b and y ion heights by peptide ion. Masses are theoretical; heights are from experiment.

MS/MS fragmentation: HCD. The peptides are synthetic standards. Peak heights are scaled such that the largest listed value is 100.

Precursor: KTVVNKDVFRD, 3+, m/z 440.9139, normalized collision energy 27
134.045=2.4% "y1"
230.150=4.7% "b2"
290.146=3.5% "y2"
326.158=1.2% "y5++"
329.218=4.7% "b3"
390.206=12.9% "y6++"
393.229=14.1% "b7++"
428.287=8.2% "b4"
437.214=40.0% "y3"
442.764=3.5% "b8++"
447.227=16.5% "y7++"
496.762=29.4% "y8++"
536.283=47.1% "y4"
542.330=4.7% "b5"
546.296=42.4% "y9++"
596.820=100.0% "y10++"
651.310=63.5% "y5"
670.425=3.5% "b6"
779.405=8.2% "y6"
893.448=10.6% "y7"
992.516=8.2% "y8"

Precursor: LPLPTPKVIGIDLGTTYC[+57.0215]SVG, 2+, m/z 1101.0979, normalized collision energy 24
211.144=8.2% "b2"
324.228=13.7% "b3"
422.170=37.0% "y4"
522.329=27.4% "b5"
585.234=17.8% "y5"
808.985=9.6% "b16++"
844.351=11.0% "y8"
846.545=12.3% "b8"
890.516=19.2% "b17++"
939.487=58.9% "y18++"
957.435=24.7% "y9"
970.532=49.3% "b18++"
996.030=21.9% "y19++"
1014.048=37.0% "b19++"
1016.650=13.7% "b10"
1044.556=19.2% "y20++"
1063.582=100.0% "b20++"
1129.734=39.7% "b11"
1242.567=13.7% "y12"
1244.761=32.9% "b12"
1357.845=27.4% "b13"
1515.915=15.1% "b15"
1616.962=20.5% "b16"
1780.026=15.1% "b17"

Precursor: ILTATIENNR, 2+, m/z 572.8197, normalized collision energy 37
175.119=16.0% "y1"
227.175=35.0% "b2"
289.162=4.0% "y2"
323.169=2.0% "y5++"
328.223=7.0% "b3"
403.205=20.0% "y3"
532.247=35.0% "y4"
645.331=30.0% "y5"
746.379=52.0% "y6"
817.416=39.0% "y7"
918.464=100.0% "y8"
1031.548=13.0% "y9"

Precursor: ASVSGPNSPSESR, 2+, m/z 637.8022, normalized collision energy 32
159.076=17.0% "b2"
175.119=4.0% "y1"
258.145=9.0% "b3"
262.151=21.0% "y2"
345.177=14.0% "b4"
391.194=3.0% "y3"
402.198=4.0% "b5"
437.207=55.0% "y8++"
465.717=24.0% "y9++"
478.226=6.0% "y4"
509.233=19.0% "y10++"
558.768=7.0% "y11++"
575.278=77.0% "y5"
602.284=1.0% "y12++"
662.310=36.0% "y6"
700.326=2.0% "b8"
776.353=15.0% "y7"
873.406=82.0% "y8"
930.428=87.0% "y9"
1017.460=100.0% "y10"
1116.528=6.0% "y11"